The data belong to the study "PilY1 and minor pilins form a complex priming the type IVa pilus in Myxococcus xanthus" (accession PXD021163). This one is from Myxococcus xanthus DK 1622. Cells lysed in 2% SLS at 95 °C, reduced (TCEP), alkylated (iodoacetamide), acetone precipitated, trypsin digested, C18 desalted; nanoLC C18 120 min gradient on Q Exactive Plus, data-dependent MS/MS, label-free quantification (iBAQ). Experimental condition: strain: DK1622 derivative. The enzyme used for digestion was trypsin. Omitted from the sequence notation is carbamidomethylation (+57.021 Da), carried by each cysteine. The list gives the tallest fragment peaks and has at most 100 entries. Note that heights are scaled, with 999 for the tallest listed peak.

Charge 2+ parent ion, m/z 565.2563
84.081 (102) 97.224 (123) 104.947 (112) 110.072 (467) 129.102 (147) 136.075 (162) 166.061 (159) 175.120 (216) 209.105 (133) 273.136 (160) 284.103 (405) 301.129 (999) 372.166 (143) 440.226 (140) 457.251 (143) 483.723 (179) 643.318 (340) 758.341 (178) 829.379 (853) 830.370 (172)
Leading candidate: YHAN(deam)GEPNAR
Estimated confidence: secure, 99%
Lower-ranked matches: nothing close
Chemical formula: C47H68N16O17
Theoretical neutral mass: 1128.4948 Da
Precursor mass error: +2.8 ppm
Source protein: M23 peptidase domain protein (MXAN_3554, Q1D6H6)
Residues: 208-217
Measured neutral mass: 1128.498 Da
What each peak is: y1 at 175.120 | y4 at 457.251 | y6 at 643.318 | y7 at 758.341 | y8 at 829.379 | y9^2+ at 483.723 | b2 at 301.129 | b3 at 372.166 | y4-17 at 440.226 | a2 at 273.136 | HA internal at 209.105 | imm(H) at 110.072 | imm(Y) at 136.075